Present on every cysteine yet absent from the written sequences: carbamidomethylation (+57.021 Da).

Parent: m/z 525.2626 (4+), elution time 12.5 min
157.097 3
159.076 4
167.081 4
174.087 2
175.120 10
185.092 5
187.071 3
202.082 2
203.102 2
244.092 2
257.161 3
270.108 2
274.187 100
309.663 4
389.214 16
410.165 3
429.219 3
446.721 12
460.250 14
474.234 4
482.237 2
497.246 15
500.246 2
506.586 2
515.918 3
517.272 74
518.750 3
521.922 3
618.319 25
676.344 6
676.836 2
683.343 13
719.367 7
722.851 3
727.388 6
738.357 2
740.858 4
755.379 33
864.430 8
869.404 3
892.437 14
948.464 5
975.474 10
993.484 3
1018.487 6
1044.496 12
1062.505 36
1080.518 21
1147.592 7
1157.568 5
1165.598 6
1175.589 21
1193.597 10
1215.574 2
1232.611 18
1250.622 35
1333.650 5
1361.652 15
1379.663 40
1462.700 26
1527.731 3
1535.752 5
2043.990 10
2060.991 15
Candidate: NSARPSAAHTSLGETTGADVR [confident]
Modified residues: none; Calculated mass: 2097.0199 Da; Bond coverage: 15 of 20; Organism: Sordaria macrospora; Stretches of unproven order: N1-S2, A3-R4, P5-A8
What each peak is:
int. PS-CO: 157.097
int. SA: 159.076
int. PS-H2O: 167.081
a2: 174.087
y1: 175.120
int. PS: 185.092
int. GE: 187.071
b2: 202.082
int. TT: 203.102
int. GAD: 244.092
y2-NH3: 257.161
y2: 274.187
y6^2: 309.663
y3: 389.214
b4: 429.219
b9^2: 446.721
y4: 460.250
b10^2: 497.246
y5-NH3: 500.246
y5: 517.272
y6: 618.319
y7: 719.367
a8: 727.388
b8-NH3: 738.357
b15^2: 740.858
b8: 755.379
b9: 892.437
b10-H2O: 975.474
b10: 993.484
b11-H2O: 1062.505
b11: 1080.518
a12: 1165.598
b12-H2O: 1175.589
b12: 1193.597
b13-H2O: 1232.611
b13: 1250.622
b14-H2O: 1361.652
b14: 1379.663
b15-H2O: 1462.700

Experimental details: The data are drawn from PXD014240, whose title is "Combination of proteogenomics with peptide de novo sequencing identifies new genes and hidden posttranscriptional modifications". The sample was prepared from Sordaria macrospora. The sample: strain: R19027 (wild type); genotype: wild type; genome: PRJNA391581; material: mycelium; time: 7 days; medium: BMM liquid medium; method: trypsin digestion, pH 8. The digest was prepared with trypsin.